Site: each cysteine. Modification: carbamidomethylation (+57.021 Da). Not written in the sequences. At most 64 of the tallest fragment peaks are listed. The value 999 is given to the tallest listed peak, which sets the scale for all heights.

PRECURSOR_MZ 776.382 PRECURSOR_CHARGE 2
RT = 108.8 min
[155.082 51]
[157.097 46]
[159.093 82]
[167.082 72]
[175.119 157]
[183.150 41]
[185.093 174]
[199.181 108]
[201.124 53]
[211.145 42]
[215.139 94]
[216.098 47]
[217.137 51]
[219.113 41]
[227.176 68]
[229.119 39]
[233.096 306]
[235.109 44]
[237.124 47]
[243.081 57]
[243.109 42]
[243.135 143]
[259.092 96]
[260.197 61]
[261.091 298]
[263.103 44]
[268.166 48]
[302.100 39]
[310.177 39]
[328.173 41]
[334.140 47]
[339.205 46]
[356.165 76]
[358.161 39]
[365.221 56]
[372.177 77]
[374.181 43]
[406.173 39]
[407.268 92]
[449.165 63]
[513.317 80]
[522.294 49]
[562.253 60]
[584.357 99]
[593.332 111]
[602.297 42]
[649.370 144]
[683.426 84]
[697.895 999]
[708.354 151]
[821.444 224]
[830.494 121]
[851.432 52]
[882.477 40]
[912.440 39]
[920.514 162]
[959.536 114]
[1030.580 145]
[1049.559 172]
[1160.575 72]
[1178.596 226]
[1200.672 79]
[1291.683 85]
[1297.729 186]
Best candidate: EMIEEVIDADFIK
Confidence in the match: 0.99
Also possible: none found
Share of listed intensity explained: 36%; Backbone bonds with an ion: 10 of 12; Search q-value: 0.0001; Taxon: Bombyx mori; Precursor neutral mass: 1550.749 Da; Order not shown by the fragments: E1-M2, I12-K13
Explained peaks:
a(2): 233.10
b(2): 261.09
y(10): 1178.60
y(7): 821.44
y(9): 1049.56
y(8): 920.51
y(6): 708.35
y(5): 593.33
y(3): 407.27
y(11): 1291.68
internal IEE: 372.18
b(3)-H2O: 356.17
y(10)-H2O: 1160.58
y(2): 260.20
b(2)-H2O: 243.08
y(4): 522.29
internal ADF: 334.14
b(3): 374.18
internal DAD: 302.10
internal EEV: 358.16

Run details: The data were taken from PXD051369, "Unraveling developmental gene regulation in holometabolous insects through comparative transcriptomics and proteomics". The sample was prepared from Bombyx mori. Sample conditions: material: whole animal; time: pupa, day 3 post-pupation; stage: pupa. The proteins underwent trypsin digestion. Which instrument and fragmentation? Orbitrap Exploris 480 and HCD.